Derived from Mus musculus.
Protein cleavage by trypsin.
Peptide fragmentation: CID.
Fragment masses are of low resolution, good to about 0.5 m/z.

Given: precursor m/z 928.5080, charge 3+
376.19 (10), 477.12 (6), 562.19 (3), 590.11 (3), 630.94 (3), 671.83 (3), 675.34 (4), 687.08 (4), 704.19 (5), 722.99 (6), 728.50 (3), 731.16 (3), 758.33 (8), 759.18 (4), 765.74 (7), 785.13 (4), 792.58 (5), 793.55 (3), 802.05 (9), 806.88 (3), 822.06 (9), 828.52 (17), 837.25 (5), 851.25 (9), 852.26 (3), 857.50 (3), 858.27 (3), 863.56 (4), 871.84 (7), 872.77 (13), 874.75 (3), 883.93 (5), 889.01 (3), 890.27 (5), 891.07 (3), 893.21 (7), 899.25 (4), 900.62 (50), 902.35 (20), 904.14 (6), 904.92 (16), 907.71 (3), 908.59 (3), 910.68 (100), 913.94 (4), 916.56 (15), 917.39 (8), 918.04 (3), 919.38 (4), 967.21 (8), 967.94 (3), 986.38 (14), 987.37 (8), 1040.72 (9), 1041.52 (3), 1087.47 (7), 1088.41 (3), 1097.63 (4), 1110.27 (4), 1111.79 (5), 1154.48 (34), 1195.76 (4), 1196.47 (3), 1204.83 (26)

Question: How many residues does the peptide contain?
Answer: A total of 21 residues.

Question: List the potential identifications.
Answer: (tmt)-NHPMNLPVQLAASAC(cam)VFNLTK(tmt), probability 99%

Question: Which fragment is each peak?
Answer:
- 376.19: y1
- 477.12: y2
- 590.11: y3
- 704.19: y4
- 758.33: b12 2+
- 802.05: b13 2+
- 828.52: b14-H2O 2+
- 851.25: y5
- 852.26: y5 M+1
- 967.21: b16 2+
- 1040.72: b17 2+
- 1154.48: b19 2+
- 1204.83: b20 2+